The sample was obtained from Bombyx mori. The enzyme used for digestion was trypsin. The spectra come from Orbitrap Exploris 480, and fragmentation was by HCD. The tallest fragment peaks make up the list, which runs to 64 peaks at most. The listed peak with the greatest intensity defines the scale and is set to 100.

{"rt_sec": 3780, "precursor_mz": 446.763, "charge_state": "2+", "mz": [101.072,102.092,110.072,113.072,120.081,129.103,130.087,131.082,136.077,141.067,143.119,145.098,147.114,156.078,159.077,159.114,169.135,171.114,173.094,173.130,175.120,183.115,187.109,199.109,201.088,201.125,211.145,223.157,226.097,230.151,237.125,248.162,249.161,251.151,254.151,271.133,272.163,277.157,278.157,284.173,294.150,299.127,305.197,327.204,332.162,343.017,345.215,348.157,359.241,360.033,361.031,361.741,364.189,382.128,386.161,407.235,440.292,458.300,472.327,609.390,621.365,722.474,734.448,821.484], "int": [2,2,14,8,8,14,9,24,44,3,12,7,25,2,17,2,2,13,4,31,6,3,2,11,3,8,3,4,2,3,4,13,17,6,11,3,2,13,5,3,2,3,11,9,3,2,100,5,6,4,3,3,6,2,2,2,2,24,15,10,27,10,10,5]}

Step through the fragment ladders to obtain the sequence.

A neutral mass of 891.511 Da follows from the precursor at m/z 446.763 with charge 2+.

For the y series, read from the C-terminus and start from water plus a proton (19.018):
y1 147.114: +128.096 = K
y2 248.162: +101.048 = T
y3 345.215: +97.053 = P
y4 458.300: +113.085 = L/I
y5 621.365: +163.065 = Y
y6 734.448: +113.083 = L/I
y7 821.484: +87.036 = S
From the last y ion to the whole peptide (MH+): 71.03 = A

We read the b series from the N-terminus, starting from a proton (1.007):
b2 159.077: +158.070 = possibly A + S, or G + T (order not shown)
b3 272.163: +113.086 = L/I

The matched peptide reads ASLYLPTK and has a calculated mass of 891.507 Da. These steps cannot tell L from I.

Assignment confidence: 0.99
Fragment assignments: y1 +K at 147.114; y2 +T at 248.162; y3 +P at 345.215; y4 +L at 458.300; y5 +Y at 621.365; y6 +L at 734.448; y7 +S at 821.484; b2 +AS at 159.077; b3 +L at 272.163; y1-H2O at 129.103; y1-NH3 at 130.087; y2-H2O at 230.151; y3-H2O at 327.204; y4-H2O at 440.292; b2-H2O at 141.067; b3-H2O at 254.151; a2 at 131.082; int PT-CO at 171.114; int SL-CO at 173.130; int SL-H2O at 183.115; int PT at 199.109; int SL at 201.125; int LP at 211.145; int LY-CO at 249.161; int LY at 277.157; int SLY at 364.189; immonium Y at 136.077